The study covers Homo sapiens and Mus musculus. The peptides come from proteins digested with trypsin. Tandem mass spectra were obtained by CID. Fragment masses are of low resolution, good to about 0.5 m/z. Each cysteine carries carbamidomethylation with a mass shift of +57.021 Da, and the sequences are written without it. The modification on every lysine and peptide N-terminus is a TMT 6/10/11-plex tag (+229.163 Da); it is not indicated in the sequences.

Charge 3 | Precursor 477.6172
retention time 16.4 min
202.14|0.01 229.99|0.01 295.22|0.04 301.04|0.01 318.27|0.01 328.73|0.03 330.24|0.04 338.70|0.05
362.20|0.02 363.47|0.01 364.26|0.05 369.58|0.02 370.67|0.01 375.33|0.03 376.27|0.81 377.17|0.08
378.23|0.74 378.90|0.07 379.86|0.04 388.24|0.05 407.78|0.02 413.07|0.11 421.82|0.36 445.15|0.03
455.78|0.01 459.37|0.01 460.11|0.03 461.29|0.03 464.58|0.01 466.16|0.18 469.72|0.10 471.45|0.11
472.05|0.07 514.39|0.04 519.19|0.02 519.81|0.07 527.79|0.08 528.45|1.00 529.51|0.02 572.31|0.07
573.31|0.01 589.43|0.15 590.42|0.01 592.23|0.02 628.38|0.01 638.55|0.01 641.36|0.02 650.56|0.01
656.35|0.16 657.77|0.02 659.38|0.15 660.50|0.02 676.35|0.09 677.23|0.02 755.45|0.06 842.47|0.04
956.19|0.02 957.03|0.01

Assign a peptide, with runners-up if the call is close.
GASPNVSNVK, 99%

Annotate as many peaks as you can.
[(376.27, "y1"), (589.43, "y3"), (295.22, "y3^2+"), (676.35, "y4"), (338.70, "y4^2+"), (388.24, "y5^2+"), (656.35, "b5"), (328.73, "b5^2+"), (755.45, "b6"), (378.23, "b6^2+"), (842.47, "b7"), (421.82, "b7^2+"), (528.45, "b9^2+"), (659.38, "y4-17"), (469.72, "b8-18^2+"), (330.24, "a2"), (377.17, "y1 isotope"), (590.42, "y3 isotope"), (660.50, "y4-17 isotope"), (677.23, "y4 isotope")]

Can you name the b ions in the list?
b5, b6, b7 and b9.